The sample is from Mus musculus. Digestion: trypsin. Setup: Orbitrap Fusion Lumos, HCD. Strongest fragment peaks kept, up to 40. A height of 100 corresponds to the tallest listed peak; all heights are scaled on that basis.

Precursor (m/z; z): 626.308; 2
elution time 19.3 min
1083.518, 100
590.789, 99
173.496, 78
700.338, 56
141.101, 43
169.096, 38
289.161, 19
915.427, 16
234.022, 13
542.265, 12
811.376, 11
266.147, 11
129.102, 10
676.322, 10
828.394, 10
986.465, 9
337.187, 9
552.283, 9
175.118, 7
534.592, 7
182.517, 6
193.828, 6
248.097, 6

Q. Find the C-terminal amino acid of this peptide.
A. R, arginine.

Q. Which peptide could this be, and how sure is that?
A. APPASQPAQDGGR
ID confidence: near certain

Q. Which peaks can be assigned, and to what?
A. 141.101 = a2, 169.096 = b2, 175.118 = y1, 266.147 = b3, 289.161 = y3, 337.187 = b4, 542.265 = y11^2, 552.283 = b6, 590.789 = y12^2, 700.338 = y7, 811.376 = y8-NH3, 828.394 = y8, 915.427 = y9, 986.465 = y10, 1083.518 = y11

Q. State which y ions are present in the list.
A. y1, y3, y7, y8, y9, y10, y11 and y12.

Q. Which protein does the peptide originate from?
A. Carnosine N-methyltransferase (Carnmt1, Q80UY1), residues 7 to 19.

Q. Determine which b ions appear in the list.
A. b2, b3, b4 and b6.

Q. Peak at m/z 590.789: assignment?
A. m/z 590.789 is labelled y12^2, which refers to the last 12 residues (PPASQPAQDGGR), charge 2+.